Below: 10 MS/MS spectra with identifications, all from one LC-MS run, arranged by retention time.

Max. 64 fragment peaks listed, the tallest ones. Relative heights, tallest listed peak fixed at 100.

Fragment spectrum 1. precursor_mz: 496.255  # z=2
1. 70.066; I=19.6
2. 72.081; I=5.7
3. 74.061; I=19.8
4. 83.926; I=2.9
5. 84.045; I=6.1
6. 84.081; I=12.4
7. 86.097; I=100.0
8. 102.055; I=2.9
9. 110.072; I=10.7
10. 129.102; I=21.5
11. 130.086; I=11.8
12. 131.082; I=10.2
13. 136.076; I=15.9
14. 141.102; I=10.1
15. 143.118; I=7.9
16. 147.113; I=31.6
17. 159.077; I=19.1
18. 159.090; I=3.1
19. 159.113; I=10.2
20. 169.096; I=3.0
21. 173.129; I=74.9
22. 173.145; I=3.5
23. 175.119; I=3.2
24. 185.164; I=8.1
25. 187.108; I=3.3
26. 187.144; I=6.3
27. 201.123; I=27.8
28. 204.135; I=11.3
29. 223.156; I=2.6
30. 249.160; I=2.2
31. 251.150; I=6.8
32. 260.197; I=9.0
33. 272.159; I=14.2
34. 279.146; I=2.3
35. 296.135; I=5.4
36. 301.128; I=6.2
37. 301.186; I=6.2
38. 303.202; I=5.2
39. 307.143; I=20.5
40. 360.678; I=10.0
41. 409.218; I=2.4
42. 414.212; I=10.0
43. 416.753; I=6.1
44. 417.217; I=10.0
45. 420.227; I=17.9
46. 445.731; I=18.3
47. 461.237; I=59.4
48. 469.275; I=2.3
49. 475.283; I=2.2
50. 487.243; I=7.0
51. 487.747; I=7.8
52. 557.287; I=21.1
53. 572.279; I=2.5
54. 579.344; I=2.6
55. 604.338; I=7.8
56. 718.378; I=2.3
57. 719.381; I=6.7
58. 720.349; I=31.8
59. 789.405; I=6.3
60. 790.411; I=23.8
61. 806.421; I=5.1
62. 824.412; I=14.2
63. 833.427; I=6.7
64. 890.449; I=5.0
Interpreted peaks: 147.113 -> y1, 307.143 -> y2, 420.227 -> y3, 557.287 -> y4, 279.146 -> y4^2+, 720.349 -> y5, 360.678 -> y5^2+, 833.427 -> y6, 417.217 -> y6^2+, 890.449 -> y7, 445.731 -> y7^2+, 159.077 -> b2, 272.159 -> b3, 572.279 -> b5, 129.102 -> y1-H2O, 130.086 -> y1-NH3, 74.061 -> a1, 131.082 -> a2, 487.243 -> prec-H2O^2+, 487.747 -> prec-NH3^2+, 223.156 -> HL-CO internal, 251.150 -> HL internal, 301.128 -> YH internal, 414.212 -> IYH internal, 84.081 -> imm. K-NH3, 86.097 -> imm. L/I, 110.072 -> imm. H, 136.076 -> imm. Y
Best match: TGIYHLC(+57.02)K (confidence 99%)
Stretches of unproven order: none

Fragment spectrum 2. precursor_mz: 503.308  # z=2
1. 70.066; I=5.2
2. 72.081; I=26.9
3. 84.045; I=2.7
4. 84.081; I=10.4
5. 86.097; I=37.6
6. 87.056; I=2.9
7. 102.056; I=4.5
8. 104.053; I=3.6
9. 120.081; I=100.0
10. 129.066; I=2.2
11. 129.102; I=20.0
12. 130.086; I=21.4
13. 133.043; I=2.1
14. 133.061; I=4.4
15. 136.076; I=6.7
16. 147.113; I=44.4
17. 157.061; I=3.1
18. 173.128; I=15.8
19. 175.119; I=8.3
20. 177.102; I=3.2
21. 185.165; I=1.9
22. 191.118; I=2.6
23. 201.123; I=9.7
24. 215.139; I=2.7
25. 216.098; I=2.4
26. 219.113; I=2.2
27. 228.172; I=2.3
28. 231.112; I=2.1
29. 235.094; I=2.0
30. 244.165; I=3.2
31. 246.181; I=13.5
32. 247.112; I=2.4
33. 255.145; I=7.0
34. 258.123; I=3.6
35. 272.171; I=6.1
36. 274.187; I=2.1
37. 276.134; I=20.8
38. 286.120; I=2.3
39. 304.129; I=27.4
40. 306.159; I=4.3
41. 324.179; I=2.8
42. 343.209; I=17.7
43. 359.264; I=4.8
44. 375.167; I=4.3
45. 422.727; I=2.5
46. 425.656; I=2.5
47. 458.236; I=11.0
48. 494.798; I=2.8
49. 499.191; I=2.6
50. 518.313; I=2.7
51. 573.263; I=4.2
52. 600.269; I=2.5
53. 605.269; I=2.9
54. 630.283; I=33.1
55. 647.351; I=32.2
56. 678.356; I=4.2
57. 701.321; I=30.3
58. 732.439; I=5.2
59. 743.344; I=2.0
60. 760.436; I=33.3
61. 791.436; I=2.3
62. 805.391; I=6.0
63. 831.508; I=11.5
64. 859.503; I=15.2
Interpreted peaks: 147.113 -> y1, 246.181 -> y2, 359.264 -> y3, 518.313 -> b4, 647.351 -> b5, 324.179 -> b5^2+, 760.436 -> b6, 859.503 -> b7, 129.102 -> y1-H2O, 130.086 -> y1-NH3, 228.172 -> y2-H2O, 343.209 -> y6-NH3^2+, 732.439 -> a6, 831.508 -> a7, 494.798 -> prec-NH3^2+, 215.139 -> TL internal, 72.081 -> imm. V, 84.045 -> imm. E-H2O, 84.081 -> imm. K-NH3, 86.097 -> imm. L/I, 102.056 -> imm. E, 120.081 -> imm. F
Best match: RFTLELVK (confidence 95%)
Source protein: glutamate dehydrogenase [NAD(P)(+)] (PSYICH_LOCUS13718, A0A9P0D849) | Taxon: Psylliodes chrysocephalus | Stretches of unproven order: R1-L4

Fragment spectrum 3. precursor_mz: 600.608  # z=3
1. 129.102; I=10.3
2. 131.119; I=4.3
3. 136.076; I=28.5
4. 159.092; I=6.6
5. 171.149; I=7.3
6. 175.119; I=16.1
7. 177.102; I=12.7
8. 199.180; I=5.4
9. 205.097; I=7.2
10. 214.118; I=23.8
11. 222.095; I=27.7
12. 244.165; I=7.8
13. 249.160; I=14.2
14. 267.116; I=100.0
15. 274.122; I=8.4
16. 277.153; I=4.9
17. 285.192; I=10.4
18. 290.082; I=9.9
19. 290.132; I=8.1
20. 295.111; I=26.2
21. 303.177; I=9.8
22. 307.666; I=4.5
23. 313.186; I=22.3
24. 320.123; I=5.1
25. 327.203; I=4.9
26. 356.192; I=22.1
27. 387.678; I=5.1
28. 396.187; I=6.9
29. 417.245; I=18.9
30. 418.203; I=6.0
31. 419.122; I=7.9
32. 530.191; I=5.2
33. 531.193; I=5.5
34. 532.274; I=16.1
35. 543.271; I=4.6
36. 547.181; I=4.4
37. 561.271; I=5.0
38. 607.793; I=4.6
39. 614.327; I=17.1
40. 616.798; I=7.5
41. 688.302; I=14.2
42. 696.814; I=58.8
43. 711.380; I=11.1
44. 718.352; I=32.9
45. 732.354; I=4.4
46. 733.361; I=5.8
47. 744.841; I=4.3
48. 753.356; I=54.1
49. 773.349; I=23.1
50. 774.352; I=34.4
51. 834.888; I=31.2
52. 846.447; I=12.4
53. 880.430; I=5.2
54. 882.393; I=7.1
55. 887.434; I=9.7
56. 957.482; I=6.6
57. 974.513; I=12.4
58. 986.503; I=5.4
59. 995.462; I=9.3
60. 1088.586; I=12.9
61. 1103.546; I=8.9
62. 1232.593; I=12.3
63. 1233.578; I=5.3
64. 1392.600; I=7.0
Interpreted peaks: 175.119 -> y1, 417.245 -> y3, 532.274 -> y4, 718.352 -> y5, 846.447 -> y6, 974.513 -> y7, 1103.546 -> y8, 1232.593 -> y9, 616.798 -> y9^2+, 696.814 -> y10^2+, 753.356 -> y11^2+, 834.888 -> y12^2+, 295.111 -> b2, 957.482 -> y7-NH3, 543.271 -> y8-H2O^2+, 607.793 -> y9-H2O^2+, 688.302 -> y10-NH3^2+, 744.841 -> y11-NH3^2+, 267.116 -> a2, 249.160 -> YI-CO internal, 274.122 -> IC(+57.02) internal, 277.153 -> YI internal, 290.082 -> C(+57.02)E internal, 419.122 -> C(+57.02)EE internal, 547.181 -> C(+57.02)EEQ internal, 136.076 -> imm. Y, 159.092 -> imm. W
Best match: MYIC(+57.02)EEQKWDLER (confidence 99%)
Source protein: Troponin I (PSYICH_LOCUS2233, A0A9P0G3I4) | Taxon: Psylliodes chrysocephalus | Stretches of unproven order: L11-E12
Probable co-eluting peptide: GGVVIPDGMEPK/2 at m/z 599.81, with 214.118 -> b3, 244.165 -> y2, 313.186 -> b4, 561.271 -> y5, 773.349 -> y7

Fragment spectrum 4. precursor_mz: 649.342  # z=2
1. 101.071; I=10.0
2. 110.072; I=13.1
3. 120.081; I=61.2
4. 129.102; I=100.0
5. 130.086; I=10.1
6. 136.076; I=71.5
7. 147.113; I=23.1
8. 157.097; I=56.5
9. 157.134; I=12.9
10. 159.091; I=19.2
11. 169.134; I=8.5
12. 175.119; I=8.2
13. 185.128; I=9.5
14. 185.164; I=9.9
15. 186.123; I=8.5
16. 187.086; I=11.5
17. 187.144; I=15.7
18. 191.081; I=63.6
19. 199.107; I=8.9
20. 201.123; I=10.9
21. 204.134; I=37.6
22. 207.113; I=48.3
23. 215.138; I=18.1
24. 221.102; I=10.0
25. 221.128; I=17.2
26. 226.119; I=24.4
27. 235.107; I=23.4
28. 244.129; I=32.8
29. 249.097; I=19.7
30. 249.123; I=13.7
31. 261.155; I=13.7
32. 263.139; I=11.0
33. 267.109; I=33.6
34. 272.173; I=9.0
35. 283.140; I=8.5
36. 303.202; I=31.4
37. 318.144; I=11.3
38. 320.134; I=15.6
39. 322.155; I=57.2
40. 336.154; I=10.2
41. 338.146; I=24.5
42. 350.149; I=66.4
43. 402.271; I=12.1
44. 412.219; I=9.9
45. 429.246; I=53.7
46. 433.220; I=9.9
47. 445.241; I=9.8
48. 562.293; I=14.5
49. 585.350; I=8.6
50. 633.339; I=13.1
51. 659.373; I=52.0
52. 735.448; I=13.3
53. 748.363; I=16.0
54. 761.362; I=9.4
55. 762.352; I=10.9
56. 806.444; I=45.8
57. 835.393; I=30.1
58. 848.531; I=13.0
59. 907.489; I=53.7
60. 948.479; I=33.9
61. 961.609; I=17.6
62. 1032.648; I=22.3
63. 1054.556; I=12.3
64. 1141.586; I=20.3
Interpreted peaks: 147.113 -> y1, 204.134 -> y2, 303.202 -> y3, 402.271 -> y4, 659.373 -> y7, 806.444 -> y8, 907.489 -> y9, 1054.556 -> y10, 1141.586 -> y11, 157.097 -> b2, 244.129 -> b3, 130.086 -> y1-NH3, 186.123 -> y2-H2O, 445.241 -> y9-H2O^2+, 562.293 -> y11-H2O^2+, 226.119 -> b3-H2O, 129.102 -> a2, 318.144 -> SFT-H2O internal, 336.154 -> SFT internal, 120.081 -> imm. F
Best match: GVSFTFGAEVVGK (confidence 99%)
Source protein: Serine/threonine-protein phosphatase (PSYICH_LOCUS12124, A0A9P0CYR0) | Taxon: Psylliodes chrysocephalus | Stretches of unproven order: G1-V2, G7-E9

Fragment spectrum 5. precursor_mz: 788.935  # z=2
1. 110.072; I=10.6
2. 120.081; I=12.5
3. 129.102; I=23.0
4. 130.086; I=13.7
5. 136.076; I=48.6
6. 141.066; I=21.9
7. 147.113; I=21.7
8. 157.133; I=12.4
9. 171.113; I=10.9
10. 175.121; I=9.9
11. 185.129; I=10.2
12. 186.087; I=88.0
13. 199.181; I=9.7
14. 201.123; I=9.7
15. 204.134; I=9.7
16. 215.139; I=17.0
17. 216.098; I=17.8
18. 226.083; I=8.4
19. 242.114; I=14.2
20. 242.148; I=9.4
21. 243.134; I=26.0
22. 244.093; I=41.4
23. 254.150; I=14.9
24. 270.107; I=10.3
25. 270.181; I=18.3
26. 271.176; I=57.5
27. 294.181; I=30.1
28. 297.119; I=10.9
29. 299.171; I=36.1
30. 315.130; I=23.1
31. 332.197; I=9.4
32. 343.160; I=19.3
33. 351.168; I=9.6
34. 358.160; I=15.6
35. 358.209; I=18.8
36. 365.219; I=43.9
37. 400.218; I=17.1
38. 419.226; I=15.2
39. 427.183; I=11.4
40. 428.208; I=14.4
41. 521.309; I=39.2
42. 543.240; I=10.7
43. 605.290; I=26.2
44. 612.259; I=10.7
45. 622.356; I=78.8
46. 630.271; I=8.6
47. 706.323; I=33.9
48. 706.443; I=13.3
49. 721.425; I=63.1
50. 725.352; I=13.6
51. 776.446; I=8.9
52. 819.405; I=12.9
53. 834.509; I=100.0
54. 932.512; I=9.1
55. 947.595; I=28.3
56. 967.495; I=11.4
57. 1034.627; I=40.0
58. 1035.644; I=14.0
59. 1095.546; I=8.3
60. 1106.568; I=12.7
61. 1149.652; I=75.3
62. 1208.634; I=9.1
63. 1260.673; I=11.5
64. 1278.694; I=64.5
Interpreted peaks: 147.113 -> y1, 294.181 -> y2, 365.219 -> y3, 521.309 -> y5, 622.356 -> y6, 721.425 -> y7, 834.509 -> y8, 947.595 -> y9, 1034.627 -> y10, 1149.652 -> y11, 1278.694 -> y12, 186.087 -> b3, 299.171 -> b4, 543.240 -> b6, 630.271 -> b7, 129.102 -> y1-H2O, 130.086 -> y1-NH3, 1260.673 -> y12-H2O, 612.259 -> b7-H2O, 725.352 -> b8-H2O, 271.176 -> a4, 157.133 -> AL-CO internal, 171.113 -> VA internal, 185.129 -> AL internal, 201.123 -> SI internal, 215.139 -> LE-CO internal, 243.134 -> LE internal, 358.160 -> LED internal, 120.081 -> imm. F
Best match: GGALEDSILVTGVAFK (confidence 99%)
Source protein: T-complex protein 1 subunit eta (PSYICH_LOCUS2662, A0A9P0CN94) | Taxon: Psylliodes chrysocephalus | Stretches of unproven order: G1-A3, G12-V13

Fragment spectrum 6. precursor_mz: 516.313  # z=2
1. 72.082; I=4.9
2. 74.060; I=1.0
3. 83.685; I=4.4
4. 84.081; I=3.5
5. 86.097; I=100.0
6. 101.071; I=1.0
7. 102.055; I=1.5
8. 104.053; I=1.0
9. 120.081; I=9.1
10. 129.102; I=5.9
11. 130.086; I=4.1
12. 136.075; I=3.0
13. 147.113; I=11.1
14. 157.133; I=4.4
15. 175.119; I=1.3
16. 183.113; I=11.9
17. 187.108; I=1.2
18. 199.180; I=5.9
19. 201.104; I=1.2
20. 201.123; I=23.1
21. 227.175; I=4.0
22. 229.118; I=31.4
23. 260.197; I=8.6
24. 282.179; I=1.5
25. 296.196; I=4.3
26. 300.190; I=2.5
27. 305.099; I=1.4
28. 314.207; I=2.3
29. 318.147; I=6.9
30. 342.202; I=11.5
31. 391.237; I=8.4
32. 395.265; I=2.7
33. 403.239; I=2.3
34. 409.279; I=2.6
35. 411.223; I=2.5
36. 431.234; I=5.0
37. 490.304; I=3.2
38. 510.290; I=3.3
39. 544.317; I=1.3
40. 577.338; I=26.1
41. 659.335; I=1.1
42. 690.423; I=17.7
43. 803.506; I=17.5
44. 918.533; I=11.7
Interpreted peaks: 147.113 -> y1, 260.197 -> y2, 391.237 -> y3, 490.304 -> y4, 577.338 -> y5, 690.423 -> y6, 803.506 -> y7, 918.533 -> y8, 229.118 -> b2, 342.202 -> b3, 129.102 -> y1-H2O, 130.086 -> y1-NH3, 201.123 -> a2, 314.207 -> a3, 187.108 -> SV internal, 199.180 -> LL-CO internal, 227.175 -> LL internal, 282.179 -> LSV-H2O internal, 300.190 -> LSV internal, 318.147 -> SVM internal, 431.234 -> LSVM internal, 72.082 -> imm. V, 84.081 -> imm. K-NH3, 86.097 -> imm. L/I, 104.053 -> imm. M
Best match: LDLLSVMIK (confidence 99%)
Stretches of unproven order: none

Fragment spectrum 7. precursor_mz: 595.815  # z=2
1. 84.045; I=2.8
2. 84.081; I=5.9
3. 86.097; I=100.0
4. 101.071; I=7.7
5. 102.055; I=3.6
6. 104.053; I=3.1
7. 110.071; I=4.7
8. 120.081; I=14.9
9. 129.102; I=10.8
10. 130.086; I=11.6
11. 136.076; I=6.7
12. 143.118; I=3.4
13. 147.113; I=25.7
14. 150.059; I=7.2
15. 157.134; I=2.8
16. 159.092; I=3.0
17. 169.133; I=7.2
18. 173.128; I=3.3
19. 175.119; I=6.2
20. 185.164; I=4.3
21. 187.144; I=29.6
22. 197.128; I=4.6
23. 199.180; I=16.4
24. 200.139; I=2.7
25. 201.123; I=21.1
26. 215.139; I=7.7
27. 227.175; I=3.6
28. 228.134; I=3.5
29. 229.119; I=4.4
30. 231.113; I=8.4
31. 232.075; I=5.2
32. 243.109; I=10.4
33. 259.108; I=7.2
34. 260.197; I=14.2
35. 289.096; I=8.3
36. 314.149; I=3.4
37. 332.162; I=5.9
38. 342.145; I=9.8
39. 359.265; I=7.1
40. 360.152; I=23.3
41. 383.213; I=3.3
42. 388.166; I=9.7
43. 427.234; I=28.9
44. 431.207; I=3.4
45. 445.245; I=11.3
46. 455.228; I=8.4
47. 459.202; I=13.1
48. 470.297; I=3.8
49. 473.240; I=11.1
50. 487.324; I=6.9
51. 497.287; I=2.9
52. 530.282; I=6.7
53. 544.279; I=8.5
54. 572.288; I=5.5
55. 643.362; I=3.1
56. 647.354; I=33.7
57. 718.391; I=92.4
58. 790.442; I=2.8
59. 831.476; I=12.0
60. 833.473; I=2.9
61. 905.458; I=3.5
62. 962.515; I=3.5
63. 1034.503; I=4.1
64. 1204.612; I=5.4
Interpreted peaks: 147.113 -> y1, 260.197 -> y2, 359.265 -> y3, 487.324 -> y4, 647.354 -> y5, 718.391 -> y6, 831.476 -> y7, 259.108 -> b2, 360.152 -> b3, 473.240 -> b4, 544.279 -> b5, 129.102 -> y1-H2O, 130.086 -> y1-NH3, 470.297 -> y4-NH3, 342.145 -> b3-H2O, 455.228 -> b4-H2O, 84.045 -> a1, 231.113 -> a2, 332.162 -> a3, 445.245 -> a4, 187.144 -> TI-CO internal, 197.128 -> TI-H2O internal, 200.139 -> QV-CO internal, 215.139 -> TI internal, 228.134 -> QV internal, 232.075 -> AC(+57.02) internal, 289.096 -> C(+57.02)Q internal, 388.166 -> C(+57.02)QV internal, 459.202 -> AC(+57.02)QV internal, 84.081 -> imm. K-NH3, 86.097 -> imm. L/I, 101.071 -> imm. Q, 120.081 -> imm. F
Best match: (-17.03)-QFTIAC(+57.02)QVLK (confidence 99%)
Source protein: DRBM domain-containing protein (PSYICH_LOCUS886, A0A9P0G787) | Taxon: Psylliodes chrysocephalus | Stretches of unproven order: Q1-F2

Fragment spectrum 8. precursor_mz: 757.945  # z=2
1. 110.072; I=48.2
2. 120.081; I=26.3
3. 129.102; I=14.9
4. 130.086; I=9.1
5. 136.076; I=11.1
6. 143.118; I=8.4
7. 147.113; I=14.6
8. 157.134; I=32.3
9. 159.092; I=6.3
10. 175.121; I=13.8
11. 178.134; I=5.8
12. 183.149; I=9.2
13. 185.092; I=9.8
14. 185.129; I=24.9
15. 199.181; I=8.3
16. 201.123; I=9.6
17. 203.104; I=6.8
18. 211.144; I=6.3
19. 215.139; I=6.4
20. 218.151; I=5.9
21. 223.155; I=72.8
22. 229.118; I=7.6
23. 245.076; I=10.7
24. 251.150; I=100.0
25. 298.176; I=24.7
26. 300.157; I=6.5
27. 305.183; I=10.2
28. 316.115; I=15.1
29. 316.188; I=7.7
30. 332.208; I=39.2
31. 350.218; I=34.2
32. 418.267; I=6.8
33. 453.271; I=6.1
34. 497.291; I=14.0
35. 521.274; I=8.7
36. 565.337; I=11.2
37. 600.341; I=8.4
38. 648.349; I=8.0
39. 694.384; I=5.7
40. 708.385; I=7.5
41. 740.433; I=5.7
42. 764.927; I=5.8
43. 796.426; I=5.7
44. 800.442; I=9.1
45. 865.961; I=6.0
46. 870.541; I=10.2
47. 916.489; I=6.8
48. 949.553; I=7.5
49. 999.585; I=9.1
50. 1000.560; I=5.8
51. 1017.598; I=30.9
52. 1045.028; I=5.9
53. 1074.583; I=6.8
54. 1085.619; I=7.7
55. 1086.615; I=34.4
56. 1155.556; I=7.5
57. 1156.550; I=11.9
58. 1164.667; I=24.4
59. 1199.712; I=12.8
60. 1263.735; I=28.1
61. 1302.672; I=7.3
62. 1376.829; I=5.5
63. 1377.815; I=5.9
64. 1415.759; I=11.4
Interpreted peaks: 175.121 -> y1, 870.541 -> y7, 1086.615 -> y9, 1199.712 -> y10, 203.104 -> b2, 316.188 -> b3, 999.585 -> b9, 185.092 -> b2-H2O, 298.176 -> b3-H2O, 740.433 -> b7-H2O
Best match: TTLLSELQIVLER (confidence 90%)
Source protein: Uncharacterized protein (PSYICH_LOCUS2566, A0A9P0CGW2) | Taxon: Psylliodes chrysocephalus | Stretches of unproven order: S5-E6, L7-I9, V10-E12
Probable co-eluting peptide: HLVFPLLEFLSAK/2 at m/z 757.44, with 147.113 -> y1, 218.151 -> y2, 251.150 -> b2, 305.183 -> y3, 350.218 -> b3, 418.267 -> y4, 497.291 -> b4, 565.337 -> y5, 694.384 -> y6, 949.553 -> b8, 1017.598 -> y9, 1164.667 -> y10, 1263.735 -> y11, 1376.829 -> y12

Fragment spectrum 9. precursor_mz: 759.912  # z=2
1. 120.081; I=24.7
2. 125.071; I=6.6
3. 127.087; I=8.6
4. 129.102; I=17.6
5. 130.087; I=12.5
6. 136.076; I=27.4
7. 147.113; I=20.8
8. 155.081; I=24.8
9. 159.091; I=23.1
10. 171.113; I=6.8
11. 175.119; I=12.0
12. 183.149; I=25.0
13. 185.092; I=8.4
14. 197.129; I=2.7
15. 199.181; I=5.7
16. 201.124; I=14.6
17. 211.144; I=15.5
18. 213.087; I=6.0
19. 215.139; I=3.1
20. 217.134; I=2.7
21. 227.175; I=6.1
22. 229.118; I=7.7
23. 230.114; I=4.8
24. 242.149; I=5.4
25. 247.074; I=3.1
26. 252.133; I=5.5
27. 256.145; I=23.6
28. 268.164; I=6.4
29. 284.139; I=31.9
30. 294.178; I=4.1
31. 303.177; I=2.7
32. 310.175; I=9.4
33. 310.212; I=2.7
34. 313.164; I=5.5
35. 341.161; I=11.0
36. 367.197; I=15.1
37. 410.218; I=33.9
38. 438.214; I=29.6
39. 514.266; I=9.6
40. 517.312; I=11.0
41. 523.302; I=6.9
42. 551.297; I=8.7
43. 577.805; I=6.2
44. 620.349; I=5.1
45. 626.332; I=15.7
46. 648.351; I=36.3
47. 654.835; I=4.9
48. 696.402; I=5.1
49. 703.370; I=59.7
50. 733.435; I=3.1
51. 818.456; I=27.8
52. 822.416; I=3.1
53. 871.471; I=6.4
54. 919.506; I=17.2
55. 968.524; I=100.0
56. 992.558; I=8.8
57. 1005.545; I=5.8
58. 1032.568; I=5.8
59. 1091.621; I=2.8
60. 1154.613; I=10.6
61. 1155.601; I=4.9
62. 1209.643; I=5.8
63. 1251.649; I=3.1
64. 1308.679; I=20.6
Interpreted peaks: 147.113 -> y1, 310.175 -> y2, 367.197 -> y3, 514.266 -> y4, 871.471 -> y7, 968.524 -> y8, 1154.613 -> y9, 577.805 -> y9^2+, 1251.649 -> y10, 626.332 -> y10^2+, 1308.679 -> y11, 703.370 -> y12^2+, 211.144 -> b2, 268.164 -> b3, 551.297 -> b5, 648.351 -> b6, 1005.545 -> b9, 1209.643 -> b11, 129.102 -> y1-H2O, 130.087 -> y1-NH3, 183.149 -> a2, 523.302 -> a5, 127.087 -> PG-CO internal, 155.081 -> PG internal, 252.133 -> PGP internal, 256.145 -> PW-CO internal, 284.139 -> PW internal, 341.161 -> GPW internal, 438.214 -> PGPW internal, 120.081 -> imm. F, 136.076 -> imm. Y, 159.091 -> imm. W
Best match: IPGPWPIPFFGYK (confidence 99%)
Source protein: Cytochrome P450 (PSYICH_LOCUS386, A0A9P0G6Y6) | Taxon: Psylliodes chrysocephalus | Stretches of unproven order: I7-F9

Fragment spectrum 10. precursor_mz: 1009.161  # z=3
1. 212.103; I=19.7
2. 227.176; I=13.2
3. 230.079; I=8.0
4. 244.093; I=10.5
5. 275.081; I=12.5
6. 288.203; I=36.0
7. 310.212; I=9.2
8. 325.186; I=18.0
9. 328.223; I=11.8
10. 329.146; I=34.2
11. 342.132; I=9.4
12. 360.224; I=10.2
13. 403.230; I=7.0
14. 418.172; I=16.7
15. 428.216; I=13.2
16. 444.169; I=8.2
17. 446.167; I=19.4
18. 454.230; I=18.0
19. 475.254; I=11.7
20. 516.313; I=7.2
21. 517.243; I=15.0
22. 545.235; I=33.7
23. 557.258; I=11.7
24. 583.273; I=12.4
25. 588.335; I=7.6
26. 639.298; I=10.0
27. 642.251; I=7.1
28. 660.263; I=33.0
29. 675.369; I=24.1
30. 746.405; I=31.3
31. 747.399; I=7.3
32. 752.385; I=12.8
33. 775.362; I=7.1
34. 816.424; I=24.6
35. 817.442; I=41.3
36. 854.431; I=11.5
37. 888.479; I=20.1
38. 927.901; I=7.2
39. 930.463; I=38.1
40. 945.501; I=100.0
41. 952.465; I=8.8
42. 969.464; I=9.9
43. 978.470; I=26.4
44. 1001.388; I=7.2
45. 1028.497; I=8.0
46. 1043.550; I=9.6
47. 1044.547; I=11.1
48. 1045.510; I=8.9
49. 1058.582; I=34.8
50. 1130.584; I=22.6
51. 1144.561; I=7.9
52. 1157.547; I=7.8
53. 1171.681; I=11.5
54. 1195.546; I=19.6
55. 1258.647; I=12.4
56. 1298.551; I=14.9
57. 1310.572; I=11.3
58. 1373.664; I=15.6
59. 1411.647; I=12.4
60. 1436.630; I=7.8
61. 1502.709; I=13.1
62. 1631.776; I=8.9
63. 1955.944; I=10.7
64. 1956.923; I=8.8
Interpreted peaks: 360.224 -> y4, 475.254 -> y5, 588.335 -> y6, 675.369 -> y7, 746.405 -> y8, 817.442 -> y9, 888.479 -> y10, 945.501 -> y11, 1058.582 -> y12, 446.167 -> b4, 545.235 -> b5, 660.263 -> b6, 1001.388 -> b9, 1298.551 -> b12, 1411.647 -> b13, 642.251 -> b6-H2O, 418.172 -> a4, 517.243 -> a5, 329.146 -> DAAA internal, 342.132 -> DPE internal, 428.216 -> IAEN internal, 444.169 -> AENE internal, 639.298 -> PEDPTV internal
Best match: GSDWVDPEDPTVIAENELLGAAASIDAAAK (confidence 99%)
Source protein: Talin-2 (PSYICH_LOCUS14856, A0A9P0D632) | Taxon: Psylliodes chrysocephalus | Stretches of unproven order: G1-W4, P7-D9, P10-V12, A14-L18, A27-K30

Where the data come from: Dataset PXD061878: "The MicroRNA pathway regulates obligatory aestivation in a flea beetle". Species: Psylliodes chrysocephalus. Sample conditions: material: whole body, adult females (pool of 4). Digested with trypsin. Instrument = Q Exactive; fragmentation = HCD.